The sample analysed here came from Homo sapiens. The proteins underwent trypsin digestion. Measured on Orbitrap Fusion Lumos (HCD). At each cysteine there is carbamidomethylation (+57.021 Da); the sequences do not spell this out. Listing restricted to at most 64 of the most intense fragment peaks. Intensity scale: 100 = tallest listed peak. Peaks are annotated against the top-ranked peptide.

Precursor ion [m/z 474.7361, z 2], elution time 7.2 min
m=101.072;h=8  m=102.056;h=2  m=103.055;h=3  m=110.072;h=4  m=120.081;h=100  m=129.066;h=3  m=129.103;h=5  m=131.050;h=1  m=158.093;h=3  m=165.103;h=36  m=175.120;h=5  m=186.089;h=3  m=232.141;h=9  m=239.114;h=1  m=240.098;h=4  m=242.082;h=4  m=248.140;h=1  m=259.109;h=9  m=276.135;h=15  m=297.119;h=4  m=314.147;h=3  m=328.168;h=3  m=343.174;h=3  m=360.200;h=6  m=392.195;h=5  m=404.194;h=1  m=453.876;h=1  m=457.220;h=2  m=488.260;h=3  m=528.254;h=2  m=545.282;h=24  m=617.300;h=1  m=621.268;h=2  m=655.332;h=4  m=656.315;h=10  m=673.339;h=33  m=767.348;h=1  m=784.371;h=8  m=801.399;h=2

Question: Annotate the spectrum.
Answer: 101.072: immonium Q, 120.081: immonium F, 158.093: y1-17, 175.120: y1, 186.089: internal QG, 232.141: y2, 248.140: a2, 259.109: b2-17, 276.135: b2, 314.147: internal QQG, 343.174: y3-17, 360.200: y3, 404.194: b3, 488.260: y4, 528.254: y5-17, 545.282: y5, 656.315: y6-17, 673.339: y6, 784.371: y7-17, 801.399: y7

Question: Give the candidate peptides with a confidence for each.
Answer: FQQGQQGR
Confidence: 99%
Next best: none found

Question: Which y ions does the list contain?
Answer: y1, y2, y3, y4, y5, y6 and y7.

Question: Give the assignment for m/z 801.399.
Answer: Ion y7 is the peak at m/z 801.399: the last 7 residues (QQGQQGR), charge 1+.

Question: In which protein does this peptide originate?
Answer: ATP-dependent RNA helicase DDX54 (DDX54, Q8TDD1), residues 604 to 611.